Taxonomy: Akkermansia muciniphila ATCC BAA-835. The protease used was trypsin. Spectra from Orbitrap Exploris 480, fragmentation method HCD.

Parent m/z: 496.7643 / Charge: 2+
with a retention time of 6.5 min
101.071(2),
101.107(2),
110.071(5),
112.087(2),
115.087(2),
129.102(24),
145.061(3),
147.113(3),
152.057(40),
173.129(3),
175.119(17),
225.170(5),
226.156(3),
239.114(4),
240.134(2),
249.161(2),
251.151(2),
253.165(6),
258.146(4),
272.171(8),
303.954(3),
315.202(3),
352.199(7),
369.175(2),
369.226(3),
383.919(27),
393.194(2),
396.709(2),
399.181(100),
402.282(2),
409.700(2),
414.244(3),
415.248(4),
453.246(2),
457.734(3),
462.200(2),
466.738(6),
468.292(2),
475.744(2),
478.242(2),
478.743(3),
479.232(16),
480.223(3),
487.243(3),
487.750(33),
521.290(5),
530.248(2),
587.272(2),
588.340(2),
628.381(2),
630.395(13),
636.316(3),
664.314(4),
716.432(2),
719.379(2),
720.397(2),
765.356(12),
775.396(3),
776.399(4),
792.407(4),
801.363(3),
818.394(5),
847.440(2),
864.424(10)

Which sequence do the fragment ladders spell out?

The precursor ion at m/z 496.7643 carries charge 2+, so its neutral mass is 991.514 Da.

y series, read from the C-terminus, starting from water plus a proton (19.018):
y1 175.119: +156.101 = R
y3 393.194: +218.075 = maybe A + M(+15.99), or M + S; order not shown
y4 521.290: +128.096 = K
y5 636.316: +115.026 = D
y6 765.356: +129.040 = E
y7 864.424: +99.068 = V
Beyond the last y ion, up to the whole peptide (MH+): 128.10 = K

What the steps support is KVEDK{218.075}R; they leave the rest open.

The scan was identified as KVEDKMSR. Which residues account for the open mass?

MS weighs 218.073, for the gap of 218.075.
Calculated mass 991.512 Da; observed 991.514 Da.

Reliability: secure
Peak identities: 101.107 = a1 | 112.087 = Imm-R-NH3 | 175.119 = y1 | 393.194 = y3 | 409.700 = b7^2 | 487.750 = precursor-H2O^2 | 521.290 = y4 | 636.316 = y5 | 765.356 = y6 | 818.394 = b7 | 864.424 = y7